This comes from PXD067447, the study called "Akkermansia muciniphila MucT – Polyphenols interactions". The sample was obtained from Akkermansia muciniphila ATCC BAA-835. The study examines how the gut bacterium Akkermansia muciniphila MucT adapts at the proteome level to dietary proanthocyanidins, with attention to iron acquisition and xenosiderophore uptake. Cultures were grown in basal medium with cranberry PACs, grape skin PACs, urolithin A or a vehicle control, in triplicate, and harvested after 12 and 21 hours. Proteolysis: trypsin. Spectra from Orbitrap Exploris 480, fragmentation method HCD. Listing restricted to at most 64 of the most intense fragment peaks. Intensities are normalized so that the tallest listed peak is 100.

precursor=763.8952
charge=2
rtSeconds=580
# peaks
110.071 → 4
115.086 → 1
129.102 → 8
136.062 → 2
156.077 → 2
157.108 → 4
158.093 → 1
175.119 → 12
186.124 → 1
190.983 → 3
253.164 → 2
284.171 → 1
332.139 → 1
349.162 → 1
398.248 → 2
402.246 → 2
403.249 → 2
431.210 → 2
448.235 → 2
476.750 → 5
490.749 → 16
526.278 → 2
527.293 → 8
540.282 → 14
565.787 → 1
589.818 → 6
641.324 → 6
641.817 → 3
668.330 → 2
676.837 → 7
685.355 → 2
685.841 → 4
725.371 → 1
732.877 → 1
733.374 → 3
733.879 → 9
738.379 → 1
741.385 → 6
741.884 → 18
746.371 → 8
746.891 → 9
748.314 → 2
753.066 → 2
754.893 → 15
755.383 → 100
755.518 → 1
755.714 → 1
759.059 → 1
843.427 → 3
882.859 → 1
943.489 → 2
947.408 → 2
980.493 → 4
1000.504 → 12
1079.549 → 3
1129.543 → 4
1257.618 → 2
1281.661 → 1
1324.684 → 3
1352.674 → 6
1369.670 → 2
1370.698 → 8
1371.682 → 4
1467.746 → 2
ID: RLQEGTTGHVVCAR
Conf.: firm, 99%
Could also be: -
Formula: C62H107N23O20S; Calculated mass: 1525.7783 Da; Precursor error: -1.6 ppm; Source protein: Uncharacterized protein (Amuc_1086, B2UR27); Residues: 22-35
Annotated peaks: 110.071 H immonium; 157.108 y1-H2O; 158.093 y1-NH3; 175.119 y1; 253.164 b2-NH3; 332.139 y3-NH3; 349.162 y3; 398.248 b3; 431.210 y4-NH3; 448.235 y4; 490.749 b9++; 527.293 b4; 540.282 b10++; 589.818 b11++; 641.324 b12++; 668.330 b6-NH3; 676.837 b13++; 685.355 b6; 685.841 y13++; 741.385 y7; 754.893 precursor-H2O++; 755.383 precursor-NH3++; 843.427 b8; 943.489 y9; 980.493 b9; 1000.504 y10; 1079.549 b10; 1129.543 y11; 1257.618 y12; 1281.661 b12; 1324.684 a13; 1352.674 b13; 1370.698 y13